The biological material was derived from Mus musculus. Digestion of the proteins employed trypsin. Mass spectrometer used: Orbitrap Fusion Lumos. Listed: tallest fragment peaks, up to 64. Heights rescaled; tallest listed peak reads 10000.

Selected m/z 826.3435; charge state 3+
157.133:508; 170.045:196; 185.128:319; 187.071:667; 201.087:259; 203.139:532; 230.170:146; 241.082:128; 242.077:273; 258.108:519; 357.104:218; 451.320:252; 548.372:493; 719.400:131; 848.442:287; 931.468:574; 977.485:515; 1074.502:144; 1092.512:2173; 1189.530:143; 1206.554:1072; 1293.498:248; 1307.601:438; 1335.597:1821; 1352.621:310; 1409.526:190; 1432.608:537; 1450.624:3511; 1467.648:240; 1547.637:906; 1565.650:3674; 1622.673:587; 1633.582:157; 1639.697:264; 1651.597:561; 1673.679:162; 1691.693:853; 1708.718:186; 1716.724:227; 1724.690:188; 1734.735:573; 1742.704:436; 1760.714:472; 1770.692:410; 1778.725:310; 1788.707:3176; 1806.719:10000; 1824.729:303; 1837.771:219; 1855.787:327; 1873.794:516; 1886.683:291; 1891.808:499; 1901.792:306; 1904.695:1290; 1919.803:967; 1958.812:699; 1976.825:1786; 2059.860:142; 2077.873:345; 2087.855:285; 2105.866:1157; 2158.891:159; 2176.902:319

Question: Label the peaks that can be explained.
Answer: y2 +LA (203.139), b3 +(+304.21)-REE (719.400), b4 +E (848.442), b5 +E (977.485), b6 +D (1092.512), b7 +N (1206.554), b8 +E (1335.597), b9 +D (1450.624), b10 +D (1565.650), b11 +G (1622.673), b13 +S(+79.97)D (1904.695), y2-H2O (185.128), b6-H2O (1074.502), b7-NH3 (1189.530), b9-H2O (1432.608), b10-H2O (1547.637), b12-H3PO4 (1691.693), b13-H3PO4 (1806.719), b13-H2O (1886.683), b14-H3PO4 (1919.803), b15-H3PO4 (1976.825), b16-H3PO4 (2105.866), b17-H3PO4 (2176.902), a8 (1307.601), internal-GE (187.071), internal-EA (201.087), internal-GEA (258.108)

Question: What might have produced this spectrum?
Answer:
  (+304.21)-REEEEDNEDDGS(+79.97)DLGEALA, probability 99%